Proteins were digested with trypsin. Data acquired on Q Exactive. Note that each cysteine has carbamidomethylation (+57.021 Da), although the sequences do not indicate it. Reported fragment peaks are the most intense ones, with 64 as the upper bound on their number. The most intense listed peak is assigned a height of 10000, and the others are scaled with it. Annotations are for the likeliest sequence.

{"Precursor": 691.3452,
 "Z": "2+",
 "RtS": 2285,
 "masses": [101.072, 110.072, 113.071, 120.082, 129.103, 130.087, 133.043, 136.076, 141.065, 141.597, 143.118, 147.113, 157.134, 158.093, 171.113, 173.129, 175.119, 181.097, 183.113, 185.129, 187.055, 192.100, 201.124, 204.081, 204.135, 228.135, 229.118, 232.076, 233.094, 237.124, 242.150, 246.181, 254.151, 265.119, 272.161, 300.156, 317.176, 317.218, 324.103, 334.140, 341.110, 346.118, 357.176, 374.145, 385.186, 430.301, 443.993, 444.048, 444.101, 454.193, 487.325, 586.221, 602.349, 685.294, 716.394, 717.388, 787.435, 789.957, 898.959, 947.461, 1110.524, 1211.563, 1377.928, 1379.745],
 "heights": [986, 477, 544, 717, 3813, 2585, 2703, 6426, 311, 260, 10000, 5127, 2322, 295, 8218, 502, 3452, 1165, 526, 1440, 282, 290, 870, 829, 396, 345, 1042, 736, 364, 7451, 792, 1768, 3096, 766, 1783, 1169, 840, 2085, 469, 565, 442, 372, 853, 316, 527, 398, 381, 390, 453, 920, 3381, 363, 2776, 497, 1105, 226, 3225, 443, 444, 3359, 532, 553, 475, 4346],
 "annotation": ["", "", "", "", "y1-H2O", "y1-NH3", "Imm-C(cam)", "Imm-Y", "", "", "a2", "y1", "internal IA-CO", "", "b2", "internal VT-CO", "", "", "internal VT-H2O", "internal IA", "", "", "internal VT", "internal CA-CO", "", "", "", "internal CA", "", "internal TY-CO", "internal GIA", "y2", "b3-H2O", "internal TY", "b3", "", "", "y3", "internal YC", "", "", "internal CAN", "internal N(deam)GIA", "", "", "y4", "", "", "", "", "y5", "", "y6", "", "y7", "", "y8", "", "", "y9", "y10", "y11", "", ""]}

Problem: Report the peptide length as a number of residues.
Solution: Its length is 13 residues.

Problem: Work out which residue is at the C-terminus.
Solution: K (lysine).

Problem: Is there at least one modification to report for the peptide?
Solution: Yes, this peptide has deamidation on N8.

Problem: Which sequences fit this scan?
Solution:
1. AVTYCANN(deam)GIAVK | very strong, 99%

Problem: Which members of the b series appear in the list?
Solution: b2 and b3.

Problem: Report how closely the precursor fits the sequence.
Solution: A theoretical m/z of 691.3427 puts the error at +3.7 ppm.

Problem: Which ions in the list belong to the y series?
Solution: y1, y2, y3, y4, y5, y6, y7, y8, y9, y10 and y11.